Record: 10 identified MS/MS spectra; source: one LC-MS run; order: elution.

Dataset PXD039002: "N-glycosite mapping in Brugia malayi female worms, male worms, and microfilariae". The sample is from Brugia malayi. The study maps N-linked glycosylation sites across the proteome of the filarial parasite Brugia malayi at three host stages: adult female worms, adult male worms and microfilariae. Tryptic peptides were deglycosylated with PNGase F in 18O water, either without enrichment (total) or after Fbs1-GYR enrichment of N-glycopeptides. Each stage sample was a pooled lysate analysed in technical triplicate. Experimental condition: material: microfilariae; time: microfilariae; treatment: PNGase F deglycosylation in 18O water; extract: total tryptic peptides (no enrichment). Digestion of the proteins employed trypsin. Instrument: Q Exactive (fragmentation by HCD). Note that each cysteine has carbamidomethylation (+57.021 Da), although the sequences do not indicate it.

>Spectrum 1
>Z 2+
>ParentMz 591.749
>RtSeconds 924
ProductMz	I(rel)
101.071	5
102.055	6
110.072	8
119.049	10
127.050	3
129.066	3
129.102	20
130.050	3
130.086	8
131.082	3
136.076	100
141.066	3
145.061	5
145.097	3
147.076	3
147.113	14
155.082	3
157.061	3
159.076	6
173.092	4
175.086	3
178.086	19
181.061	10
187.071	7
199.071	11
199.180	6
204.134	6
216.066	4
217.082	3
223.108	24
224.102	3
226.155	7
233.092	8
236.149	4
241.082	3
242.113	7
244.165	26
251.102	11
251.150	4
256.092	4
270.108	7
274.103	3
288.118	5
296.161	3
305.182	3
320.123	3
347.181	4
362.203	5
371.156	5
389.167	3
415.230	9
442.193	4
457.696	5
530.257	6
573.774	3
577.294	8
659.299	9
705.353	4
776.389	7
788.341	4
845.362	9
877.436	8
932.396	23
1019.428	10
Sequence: YSSGEEDGNPK
Confidence: secure, 99%
Runners-up: none in contention
PTMs: none
Cleavages seen: 9 of 10
Observed mass: 1181.483 Da
Residues whose order the peaks leave open: G8-N9
Fragment annotation:
102.06 → Imm-E
127.05 → int. SG-H2O
129.10 → y(1)-H2O
130.09 → y(1)-NH3
136.08 → Imm-Y
145.06 → int. SG
147.11 → y(1)
159.08 → int. GE-CO
187.07 → int. GE
223.11 → a(2)
226.16 → y(2)-H2O
233.09 → b(2)-H2O
244.17 → y(2)
251.10 → b(2)
256.09 → int. SGE-H2O
274.10 → int. SGE
320.12 → b(3)-H2O
415.23 → y(4)
457.70 → y(9)-H2O++
530.26 → y(5)
659.30 → y(6)
788.34 → y(7)
845.36 → y(8)
932.40 → y(9)
1019.43 → y(10)

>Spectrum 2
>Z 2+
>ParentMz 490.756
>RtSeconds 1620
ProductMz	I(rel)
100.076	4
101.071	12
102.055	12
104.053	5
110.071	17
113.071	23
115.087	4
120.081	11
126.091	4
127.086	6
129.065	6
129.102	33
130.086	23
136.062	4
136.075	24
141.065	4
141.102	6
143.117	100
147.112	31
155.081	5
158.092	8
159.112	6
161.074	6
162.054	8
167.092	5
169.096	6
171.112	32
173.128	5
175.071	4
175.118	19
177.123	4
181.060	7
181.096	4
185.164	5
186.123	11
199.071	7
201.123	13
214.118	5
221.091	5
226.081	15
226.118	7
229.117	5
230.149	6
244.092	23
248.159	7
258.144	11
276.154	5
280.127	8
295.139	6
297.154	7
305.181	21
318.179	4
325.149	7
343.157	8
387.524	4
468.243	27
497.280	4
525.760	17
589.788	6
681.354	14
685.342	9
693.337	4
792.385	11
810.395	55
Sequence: AVENVYGTK
Confidence: secure, 99%
Runners-up: none in contention
PTMs: none
Cleavages seen: 6 of 8
Observed mass: 979.497 Da
Residues whose order the peaks leave open: A1-V2, N4-V5
Fragment annotation:
102.06 → Imm-E
129.10 → y(1)-H2O
130.09 → y(1)-NH3
136.08 → Imm-Y
143.12 → a(2)
147.11 → y(1)
171.11 → b(2)
186.12 → int. NV-CO
201.12 → int. VE-CO
214.12 → int. NV
221.09 → int. YG
226.08 → int. EN-H2O
229.12 → int. VE
230.15 → y(2)-H2O
244.09 → int. EN
248.16 → y(2)
305.18 → y(3)
325.15 → int. VEN-H2O
343.16 → int. VEN
468.24 → y(4)
681.35 → y(6)
792.39 → y(7)-H2O
810.40 → y(7)

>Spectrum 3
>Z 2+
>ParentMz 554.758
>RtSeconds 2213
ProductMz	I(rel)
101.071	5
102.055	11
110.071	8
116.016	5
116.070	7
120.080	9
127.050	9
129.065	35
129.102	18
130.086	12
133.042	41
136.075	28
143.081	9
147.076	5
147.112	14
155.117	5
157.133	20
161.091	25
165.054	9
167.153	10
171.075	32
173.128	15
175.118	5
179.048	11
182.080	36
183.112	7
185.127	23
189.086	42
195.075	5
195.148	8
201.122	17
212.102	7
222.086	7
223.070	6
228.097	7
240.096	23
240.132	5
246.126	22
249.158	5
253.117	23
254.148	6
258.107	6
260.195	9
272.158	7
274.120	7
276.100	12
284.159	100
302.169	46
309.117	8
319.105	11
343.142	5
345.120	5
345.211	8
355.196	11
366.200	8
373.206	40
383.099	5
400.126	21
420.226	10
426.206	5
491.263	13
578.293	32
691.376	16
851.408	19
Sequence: EQCLSACLK
Confidence: secure, 99%
Runners-up: none in contention
PTMs: only the fixed ones
Cleavages seen: 7 of 8
Observed mass: 1107.501 Da
Residues whose order the peaks leave open: E1-Q2
Fragment annotation:
101.07 → Imm-Q
102.06 → a(1)
129.10 → y(1)-H2O
130.09 → y(1)-NH3
133.04 → Imm-C(cam)
147.11 → y(1)
240.10 → b(2)-H2O
258.11 → b(2)
260.20 → y(2)
400.13 → b(3)-H2O
420.23 → y(3)
426.21 → y(7)++
491.26 → y(4)
578.29 → y(5)
691.38 → y(6)
851.41 → y(7)

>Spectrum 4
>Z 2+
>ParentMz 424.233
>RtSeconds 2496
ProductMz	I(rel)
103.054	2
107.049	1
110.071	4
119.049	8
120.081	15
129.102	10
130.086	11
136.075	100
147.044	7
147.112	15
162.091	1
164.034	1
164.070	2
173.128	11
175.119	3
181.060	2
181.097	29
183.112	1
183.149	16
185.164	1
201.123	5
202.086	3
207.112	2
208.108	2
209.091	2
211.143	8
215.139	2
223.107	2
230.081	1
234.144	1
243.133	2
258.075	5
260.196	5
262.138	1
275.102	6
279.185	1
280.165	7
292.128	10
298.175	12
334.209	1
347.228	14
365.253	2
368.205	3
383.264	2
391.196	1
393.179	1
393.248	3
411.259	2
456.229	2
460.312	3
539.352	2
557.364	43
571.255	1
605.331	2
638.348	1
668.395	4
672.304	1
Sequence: IEVIMDK
Confidence: probable, 90%
Runners-up: none in contention
PTMs: none
Cleavages seen: 4 of 6
Observed mass: 846.451 Da
Residues whose order the peaks leave open: I1-E2, V3-I4
Fragment annotation:
129.10 → y(1)-H2O
130.09 → y(1)-NH3
147.11 → y(1)
215.14 → a(2)
243.13 → b(2)
262.14 → y(2)
393.18 → y(3)
605.33 → y(5)

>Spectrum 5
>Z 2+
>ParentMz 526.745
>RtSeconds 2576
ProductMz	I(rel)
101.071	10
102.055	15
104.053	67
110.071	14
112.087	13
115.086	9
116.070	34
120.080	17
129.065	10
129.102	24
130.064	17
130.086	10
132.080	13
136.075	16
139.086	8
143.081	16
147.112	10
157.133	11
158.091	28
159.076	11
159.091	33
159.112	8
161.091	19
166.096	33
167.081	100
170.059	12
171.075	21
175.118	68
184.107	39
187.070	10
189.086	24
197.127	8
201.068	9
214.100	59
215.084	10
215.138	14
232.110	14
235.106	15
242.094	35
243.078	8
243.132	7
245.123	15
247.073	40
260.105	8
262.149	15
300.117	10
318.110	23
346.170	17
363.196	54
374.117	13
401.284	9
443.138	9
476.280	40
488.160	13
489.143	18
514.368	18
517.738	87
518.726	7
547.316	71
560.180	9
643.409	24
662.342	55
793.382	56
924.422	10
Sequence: QMMDAITSR
Confidence: secure, 99%
Runners-up: none in contention
PTMs: none
Cleavages seen: 8 of 8
Observed mass: 1051.475 Da
Residues whose order the peaks leave open: none
Fragment annotation:
101.07 → a(1)
104.05 → Imm-M
112.09 → Imm-R-NH3
158.09 → y(1)-NH3
159.08 → int. DA-CO
161.09 → int. TS-CO
171.08 → int. TS-H2O
175.12 → y(1)
187.07 → int. DA
189.09 → int. TS
197.13 → int. IT-H2O
215.14 → int. IT
232.11 → a(2)
242.09 → b(2)-H2O
243.08 → b(2)-NH3
245.12 → y(2)-NH3
247.07 → int. MD
260.11 → b(2)
262.15 → y(2)
318.11 → int. MDA
346.17 → y(3)-NH3
363.20 → y(3)
374.12 → b(3)-NH3
476.28 → y(4)
488.16 → b(4)-H2O
489.14 → b(4)-NH3
517.74 → precursor-H2O++
547.32 → y(5)
560.18 → b(5)-NH3
662.34 → y(6)
793.38 → y(7)
924.42 → y(8)

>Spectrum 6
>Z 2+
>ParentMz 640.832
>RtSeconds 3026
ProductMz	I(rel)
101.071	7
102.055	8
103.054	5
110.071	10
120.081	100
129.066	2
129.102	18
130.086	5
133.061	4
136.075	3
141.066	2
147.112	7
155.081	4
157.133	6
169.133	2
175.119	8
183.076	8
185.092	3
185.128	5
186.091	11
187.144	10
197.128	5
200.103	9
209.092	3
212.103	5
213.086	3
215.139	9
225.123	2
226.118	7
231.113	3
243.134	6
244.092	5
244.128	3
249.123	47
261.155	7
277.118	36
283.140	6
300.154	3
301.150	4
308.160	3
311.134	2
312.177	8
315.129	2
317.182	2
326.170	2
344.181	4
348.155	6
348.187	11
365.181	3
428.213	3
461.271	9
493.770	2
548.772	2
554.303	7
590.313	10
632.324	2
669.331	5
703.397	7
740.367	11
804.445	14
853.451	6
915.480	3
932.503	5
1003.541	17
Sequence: LADQLADLEHR
Confidence: probable, 90%
Runners-up: none in contention
PTMs: none
Cleavages seen: 8 of 10
Observed mass: 1279.649 Da
Residues whose order the peaks leave open: L1-A2, L8-E9
Fragment annotation:
101.07 → Imm-Q
102.06 → Imm-E
110.07 → Imm-H
157.13 → a(2)
175.12 → y(1)
185.13 → b(2)
300.15 → b(3)
312.18 → y(2)
428.21 → b(4)
548.77 → y(9)++
554.30 → y(4)
632.32 → precursor-NH3++
669.33 → y(5)
740.37 → y(6)
853.45 → y(7)
Probable second peptide in the scan: FEAQTIELSNK, 2+, precursor 640.33. Ions: y(1) 147.11, y(2) 261.16, b(2) 277.12, b(3) 348.16, y(3) 348.19, y(4) 461.27, y(5) 590.31, y(6) 703.40, y(7) 804.45, y(8) 932.50, y(9) 1003.54

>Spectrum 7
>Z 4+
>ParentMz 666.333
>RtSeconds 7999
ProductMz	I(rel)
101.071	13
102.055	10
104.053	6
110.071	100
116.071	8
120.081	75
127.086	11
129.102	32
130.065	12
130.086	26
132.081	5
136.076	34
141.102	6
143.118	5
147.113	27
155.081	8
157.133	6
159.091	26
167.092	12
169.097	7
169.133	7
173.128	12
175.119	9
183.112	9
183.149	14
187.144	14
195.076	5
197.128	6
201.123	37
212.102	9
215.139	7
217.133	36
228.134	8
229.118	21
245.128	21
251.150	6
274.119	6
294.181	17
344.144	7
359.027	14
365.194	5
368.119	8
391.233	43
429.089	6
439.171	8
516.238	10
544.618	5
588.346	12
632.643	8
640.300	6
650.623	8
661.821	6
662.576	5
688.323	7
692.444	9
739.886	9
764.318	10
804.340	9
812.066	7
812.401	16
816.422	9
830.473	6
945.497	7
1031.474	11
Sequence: VEDWHHINPGPPTTHDDIPIPFK
Confidence: probable, 90%
Runners-up: none in contention
PTMs: none
Cleavages seen: 7 of 22
Observed mass: 2661.303 Da
Residues whose order the peaks leave open: V1-E2, W4-H6, I7-N8, P9-I20
Fragment annotation:
102.06 → Imm-E
110.07 → Imm-H
120.08 → Imm-F
127.09 → int. PG-CO
129.10 → y(1)-H2O
130.09 → y(1)-NH3
147.11 → y(1)
155.08 → int. PG
159.09 → Imm-W
201.12 → a(2)
212.10 → int. NP
217.13 → int. PF-CO
228.13 → int. IN
229.12 → b(2)
245.13 → int. PF
251.15 → int. HI
294.18 → y(2)
344.14 → b(3)
365.19 → int. HIN
368.12 → int. HDD
391.23 → y(3)
439.17 → int. DWH
516.24 → b(8)++
544.62 → y(15)+++
661.82 → precursor-H2O++++
804.34 → b(6)
812.07 → y(21)+++
812.40 → y(21)+++ isotope
816.42 → y(15)++
1031.47 → b(8)

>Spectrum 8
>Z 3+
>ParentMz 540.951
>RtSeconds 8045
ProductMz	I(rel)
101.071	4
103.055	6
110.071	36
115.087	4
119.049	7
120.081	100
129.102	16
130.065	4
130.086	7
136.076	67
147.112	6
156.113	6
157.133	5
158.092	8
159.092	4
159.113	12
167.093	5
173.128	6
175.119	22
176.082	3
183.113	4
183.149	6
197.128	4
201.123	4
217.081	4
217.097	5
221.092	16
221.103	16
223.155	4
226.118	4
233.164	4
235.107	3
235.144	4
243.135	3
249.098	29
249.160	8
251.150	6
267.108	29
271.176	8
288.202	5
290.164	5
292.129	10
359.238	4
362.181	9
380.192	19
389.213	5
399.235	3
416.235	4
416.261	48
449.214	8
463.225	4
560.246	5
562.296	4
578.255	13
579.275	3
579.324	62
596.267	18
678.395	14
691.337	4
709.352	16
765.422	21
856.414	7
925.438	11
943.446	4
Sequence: EHLSEIFSVYGALR
Confidence: secure, 99%
Runners-up: none in contention
PTMs: none
Cleavages seen: 11 of 13
Observed mass: 1619.831 Da
Residues whose order the peaks leave open: E1-H2, S4-E5
Fragment annotation:
110.07 → Imm-H
120.08 → Imm-F
136.08 → Imm-Y
158.09 → y(1)-NH3
173.13 → int. LS-CO
175.12 → y(1)
183.11 → int. LS-H2O
201.12 → int. LS
217.08 → int. SE
217.10 → int. FS-H2O
221.09 → int. YG
223.16 → int. HL-CO
235.11 → int. FS
243.14 → int. EI
249.10 → b(2)-H2O
251.15 → int. HL
267.11 → b(2)
271.18 → y(2)-NH3
288.20 → y(2)
290.16 → y(5)++
292.13 → int. YGA
359.24 → y(3)
362.18 → b(3)-H2O
380.19 → b(3)
399.24 → y(4)-NH3
416.26 → y(4)
449.21 → b(4)-H2O
463.23 → b(8)-H2O++
562.30 → y(5)-NH3
578.26 → b(5)-H2O
579.32 → y(5)
596.27 → b(5)
678.40 → y(6)
691.34 → b(6)-H2O
709.35 → b(6)
765.42 → y(7)
856.41 → b(7)
925.44 → b(8)-H2O
943.45 → b(8)

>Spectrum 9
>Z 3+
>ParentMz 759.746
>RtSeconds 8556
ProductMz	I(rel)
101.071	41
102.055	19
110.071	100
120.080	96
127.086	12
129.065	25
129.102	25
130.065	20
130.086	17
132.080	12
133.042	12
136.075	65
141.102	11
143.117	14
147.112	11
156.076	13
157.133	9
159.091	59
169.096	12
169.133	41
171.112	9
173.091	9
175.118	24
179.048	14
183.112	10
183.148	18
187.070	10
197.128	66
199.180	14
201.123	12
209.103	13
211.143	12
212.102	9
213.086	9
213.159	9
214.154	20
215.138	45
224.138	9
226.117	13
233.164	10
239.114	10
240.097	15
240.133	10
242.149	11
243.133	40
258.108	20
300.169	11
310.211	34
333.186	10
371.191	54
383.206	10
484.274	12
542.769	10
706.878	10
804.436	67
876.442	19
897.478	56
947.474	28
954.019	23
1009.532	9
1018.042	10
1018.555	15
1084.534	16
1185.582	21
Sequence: IEQIWPVLITHATAIEEGTR
Confidence: secure, 99%
Runners-up: none in contention
PTMs: none
Cleavages seen: 10 of 19
Observed mass: 2276.216 Da
Residues whose order the peaks leave open: I1-E2, P6-I9, T13-E17, G18-T19
Fragment annotation:
101.07 → Imm-Q
102.06 → Imm-E
110.07 → Imm-H
159.09 → Imm-W
169.13 → int. PV-CO
173.09 → int. AT
175.12 → y(1)
187.07 → int. EG
197.13 → int. PV
209.10 → int. HA
213.16 → int. VL
214.15 → int. QI-CO
215.14 → a(2)
239.11 → int. TH
240.10 → int. EQ-H2O
242.15 → int. QI
243.13 → b(2)
258.11 → int. EQ
300.17 → int. IW
310.21 → int. PVL
333.19 → y(3)
371.19 → b(3)
383.21 → int. WPV
484.27 → b(4)
542.77 → y(10)++
804.44 → y(15)++
876.44 → y(8)
897.48 → y(16)++
947.47 → y(9)
954.02 → y(17)++
1009.53 → y(18)-NH3++
1018.04 → y(18)++
1084.53 → y(10)
1185.58 → y(11)

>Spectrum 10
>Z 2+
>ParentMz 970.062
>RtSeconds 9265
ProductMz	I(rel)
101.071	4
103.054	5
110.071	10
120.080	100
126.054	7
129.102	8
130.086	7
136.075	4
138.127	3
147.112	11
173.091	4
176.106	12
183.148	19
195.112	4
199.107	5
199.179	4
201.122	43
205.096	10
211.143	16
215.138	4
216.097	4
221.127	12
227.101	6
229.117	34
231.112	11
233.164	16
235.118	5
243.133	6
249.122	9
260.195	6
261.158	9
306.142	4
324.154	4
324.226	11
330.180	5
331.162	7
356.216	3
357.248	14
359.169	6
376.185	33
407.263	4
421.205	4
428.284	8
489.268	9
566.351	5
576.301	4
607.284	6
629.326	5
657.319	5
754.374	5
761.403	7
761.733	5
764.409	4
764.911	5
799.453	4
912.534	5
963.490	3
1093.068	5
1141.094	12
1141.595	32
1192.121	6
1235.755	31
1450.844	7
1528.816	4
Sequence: DIFLSQPILLELEAPLK
Confidence: secure, 99%
Runners-up: none in contention
PTMs: none
Cleavages seen: 11 of 16
Observed mass: 1938.109 Da
Residues whose order the peaks leave open: D1-I2, P7-L9, E11-E13
Fragment annotation:
101.07 → Imm-Q
120.08 → Imm-F
129.10 → y(1)-H2O
130.09 → y(1)-NH3
147.11 → y(1)
183.15 → int. PI-CO
201.12 → a(2)
211.14 → int. PI
215.14 → int. LE-CO
216.10 → int. SQ
229.12 → b(2)
233.16 → int. IF-CO
243.13 → int. LE
260.20 → y(2)
261.16 → int. IF
324.23 → int. PIL
356.22 → int. LLE
357.25 → y(3)
376.19 → b(3)
428.28 → y(4)
489.27 → b(4)
566.35 → int. PILLE
576.30 → b(5)
799.45 → y(7)
912.53 → y(8)
1235.76 → y(11)
1450.84 → y(13)